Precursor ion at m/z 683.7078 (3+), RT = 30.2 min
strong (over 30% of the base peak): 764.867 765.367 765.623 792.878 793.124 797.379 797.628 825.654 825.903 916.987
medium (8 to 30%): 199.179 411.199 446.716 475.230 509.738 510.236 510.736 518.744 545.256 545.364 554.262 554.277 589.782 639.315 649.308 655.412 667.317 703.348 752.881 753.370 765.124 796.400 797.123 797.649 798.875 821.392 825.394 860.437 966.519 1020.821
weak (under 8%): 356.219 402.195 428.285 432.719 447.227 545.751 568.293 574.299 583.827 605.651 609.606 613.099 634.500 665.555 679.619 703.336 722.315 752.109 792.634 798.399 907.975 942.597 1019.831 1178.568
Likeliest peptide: GAHSLSNPGAGSAAVQVSKLVV
Match probability: 99%
Not ruled out: none
PTMs: none; Molecular formula: C88H149N27O29; Monoisotopic mass: 2048.1015 Da; Bond coverage: 14 of 21; Taxon: Mus musculus; Measured neutral mass: 2048.102 Da; Order not fixed by the main ion series: G1-N7, P8-G9
Ion assignments:
ion	m/z
y5	545.364
y9	942.597
b7	667.317
b9	821.392
b9++	411.199
b10++	446.716
b11++	475.230
b12++	518.744
b13++	554.262
b14	1178.568
b14++	589.782
b15++	639.315
b16++	703.348
b17++	752.881
b18++	796.400
b19++	860.437
b20++	916.987
b21++	966.519
b7-H2O	649.308
b9-H2O++	402.195
b12-H2O++	509.738
b12-NH3++	510.236
b13-H2O++	545.256
b13-NH3++	545.751
b20-H2O++	907.975
int VSKL	428.285

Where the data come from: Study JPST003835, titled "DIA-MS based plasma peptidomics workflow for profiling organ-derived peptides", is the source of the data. Sample: Mus musculus. Conditions of this sample: material: pancreas; extract: endogenous peptide extract. Digestion protocol: none (no protease). Acquisition instrument: timsTOF HT.